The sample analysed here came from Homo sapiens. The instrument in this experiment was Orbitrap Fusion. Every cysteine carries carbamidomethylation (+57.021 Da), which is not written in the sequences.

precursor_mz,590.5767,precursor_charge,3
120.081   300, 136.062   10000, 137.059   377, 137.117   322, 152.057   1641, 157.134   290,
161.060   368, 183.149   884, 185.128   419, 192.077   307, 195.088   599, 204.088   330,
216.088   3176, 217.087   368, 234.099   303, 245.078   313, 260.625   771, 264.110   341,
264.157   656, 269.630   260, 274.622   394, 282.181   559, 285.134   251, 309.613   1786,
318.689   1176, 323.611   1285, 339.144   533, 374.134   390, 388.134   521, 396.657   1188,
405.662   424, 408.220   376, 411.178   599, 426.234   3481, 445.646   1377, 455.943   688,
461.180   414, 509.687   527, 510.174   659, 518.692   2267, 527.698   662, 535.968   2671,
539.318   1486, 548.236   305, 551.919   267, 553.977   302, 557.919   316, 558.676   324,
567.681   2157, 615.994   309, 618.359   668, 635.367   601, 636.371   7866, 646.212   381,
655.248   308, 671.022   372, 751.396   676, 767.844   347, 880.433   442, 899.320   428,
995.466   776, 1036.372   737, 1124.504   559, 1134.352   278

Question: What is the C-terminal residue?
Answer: Residue: arginine (R).

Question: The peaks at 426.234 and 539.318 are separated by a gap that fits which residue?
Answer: The step is 113.084; leucine or isoleucine (L/I) has residue mass 113.084 and matches it.

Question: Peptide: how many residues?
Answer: Residue count: 15.

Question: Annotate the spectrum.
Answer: 185.128 = y1 +R[Label:13C(6)15N(4)] | 282.181 = y2 +P | 426.234 = y4 +GS | 539.318 = y5 +I | 636.371 = y6 +P | 318.689 = y6++ | 751.396 = y7 +D | 880.433 = y8 +E | 995.466 = y9 +D | 1124.504 = y10 +E | 195.088 = b2 +HG | 646.212 = b5 +S[Phospho]FH | 323.611 = b5++ | 388.134 = b6++ +E | 445.646 = b7++ +D | 1134.352 = b9 +ED | 567.681 = b9++ | 408.220 = y4-H2O | 618.359 = y6-H2O | 767.844 = y14-H3PO4++ | 264.110 = b3-H3PO4 | 411.178 = b4-H3PO4 | 548.236 = b5-H3PO4 | 274.622 = b5-H3PO4++ | 339.144 = b6-H3PO4++ | 396.657 = b7-H3PO4++ | 461.180 = b8-H3PO4++ | 1036.372 = b9-H3PO4 | 518.692 = b9-H3PO4++ | 558.676 = b9-H2O++ | 557.919 = precursor-H3PO4+++ | 245.078 = internal-ED | 285.134 = internal-FH | 120.081 = F immonium

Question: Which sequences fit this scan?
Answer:
1. HGS[Phospho]FHEDEDPIGSPR[Label:13C(6)15N(4)] - 0.99